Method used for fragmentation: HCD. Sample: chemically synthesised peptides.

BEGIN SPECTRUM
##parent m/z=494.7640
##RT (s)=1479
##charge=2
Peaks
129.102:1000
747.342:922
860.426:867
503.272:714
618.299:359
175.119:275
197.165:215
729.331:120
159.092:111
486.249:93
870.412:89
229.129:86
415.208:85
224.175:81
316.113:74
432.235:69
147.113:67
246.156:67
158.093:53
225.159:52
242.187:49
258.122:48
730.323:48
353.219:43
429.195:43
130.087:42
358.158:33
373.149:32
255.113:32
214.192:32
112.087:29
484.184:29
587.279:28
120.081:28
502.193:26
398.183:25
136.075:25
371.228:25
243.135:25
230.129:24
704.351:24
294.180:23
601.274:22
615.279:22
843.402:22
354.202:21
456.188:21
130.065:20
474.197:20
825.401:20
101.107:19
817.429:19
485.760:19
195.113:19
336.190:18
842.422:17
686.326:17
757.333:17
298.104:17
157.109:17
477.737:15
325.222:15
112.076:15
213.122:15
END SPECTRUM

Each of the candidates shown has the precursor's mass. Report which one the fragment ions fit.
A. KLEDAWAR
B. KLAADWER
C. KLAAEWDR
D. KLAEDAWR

Chosen: A (KLEDAWAR). Matches among the b and y ions: 9 for A, 4 for B, 4 for C and 5 for D.

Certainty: secure, 99%
Peaks accounted for: {"747.342": "y6+", "860.426": "y7+", "503.272": "y4+", "618.299": "y5+", "175.119": "y1+", "729.331": "y6-H2O+", "159.092": "imm(W)", "229.129": "y2-NH3+", "415.208": "y3-NH3+", "224.175": "b2-H2O+", "316.113": "internal-EDA", "432.235": "y3+", "246.156": "y2+", "158.093": "y1-NH3+", "225.159": "b2-NH3+", "242.187": "b2+", "258.122": "internal-AW", "353.219": "b3-H2O+", "429.195": "internal-LEDA", "358.158": "internal-LED", "373.149": "internal-DAW", "214.192": "a2+", "112.087": "imm(R-NH3)", "502.193": "internal-EDAW", "371.228": "b3+", "243.135": "internal-LE", "230.129": "internal-AW-CO", "601.274": "y5-NH3+", "843.402": "y7-NH3+", "354.202": "b3-NH3+", "101.107": "a1+", "485.760": "precursor-H2O++", "842.422": "y7-H2O+", "298.104": "internal-EDA-H2O", "157.109": "y1-H2O+"}